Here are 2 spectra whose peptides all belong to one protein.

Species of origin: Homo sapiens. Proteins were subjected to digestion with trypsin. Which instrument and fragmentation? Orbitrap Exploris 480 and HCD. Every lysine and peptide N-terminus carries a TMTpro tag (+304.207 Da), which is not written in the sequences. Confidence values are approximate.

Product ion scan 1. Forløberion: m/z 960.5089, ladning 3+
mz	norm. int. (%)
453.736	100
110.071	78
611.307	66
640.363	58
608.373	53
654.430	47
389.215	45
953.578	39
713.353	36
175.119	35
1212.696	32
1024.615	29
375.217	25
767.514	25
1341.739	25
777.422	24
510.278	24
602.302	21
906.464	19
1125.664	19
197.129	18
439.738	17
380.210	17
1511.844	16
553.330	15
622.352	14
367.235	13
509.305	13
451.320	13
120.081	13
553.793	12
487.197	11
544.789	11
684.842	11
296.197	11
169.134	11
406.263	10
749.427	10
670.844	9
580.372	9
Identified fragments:
175.119 → y1
654.430 → y6
767.514 → y7
953.578 → y9
1024.615 → y10
1125.664 → y11
1212.696 → y12
1341.739 → y13
1511.844 → y15
406.263 → b1
553.330 → b2
640.363 → b3
777.422 → b4
389.215 → b4²⁺
906.464 → b5
453.736 → b5²⁺
510.278 → b6²⁺
553.793 → b7²⁺
611.307 → b8²⁺
684.842 → b9²⁺
713.353 → b10²⁺
622.352 → b3-H2O
380.210 → b4-H2O²⁺
544.789 → b7-H2O²⁺
602.302 → b8-H2O²⁺
749.427 → a4
169.134 → internal PV-CO
197.129 → internal PV
296.197 → internal PVV
367.235 → internal PVVA
110.071 → imm. H
120.081 → imm. F
Best match: TFSHELSDFGLESTAGEIPVVAIR
Confidence: 99%
Lower-ranked matches: none found

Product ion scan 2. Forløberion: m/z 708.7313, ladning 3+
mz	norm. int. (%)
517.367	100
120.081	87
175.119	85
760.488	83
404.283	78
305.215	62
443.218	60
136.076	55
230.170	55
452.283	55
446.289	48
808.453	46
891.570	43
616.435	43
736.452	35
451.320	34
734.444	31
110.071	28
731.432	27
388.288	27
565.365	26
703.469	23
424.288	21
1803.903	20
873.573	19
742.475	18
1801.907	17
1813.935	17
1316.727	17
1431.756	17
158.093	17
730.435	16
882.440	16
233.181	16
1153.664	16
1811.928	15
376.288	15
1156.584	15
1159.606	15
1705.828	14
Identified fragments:
175.119 → y1
891.570 → y5
446.289 → y5²⁺
1153.664 → y7
1316.727 → y8
1431.756 → y9
452.283 → b1
565.365 → b2
808.453 → b4
158.093 → y1-NH3
424.288 → a1
120.081 → imm. F
136.076 → imm. Y
305.215 → whole tag
Best match: FLQDYFDGNLKR
Confidence: 99%
Lower-ranked matches: none found

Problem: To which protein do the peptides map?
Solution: Protein disulfide-isomerase A3 (PDIA3, P30101).

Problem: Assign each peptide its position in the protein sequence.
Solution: TFSHELSDFGLESTAGEIPVVAIR (306-329), FLQDYFDGNLKR (352-363).

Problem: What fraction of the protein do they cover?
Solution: 7% of the sequence (36 out of 505 residues).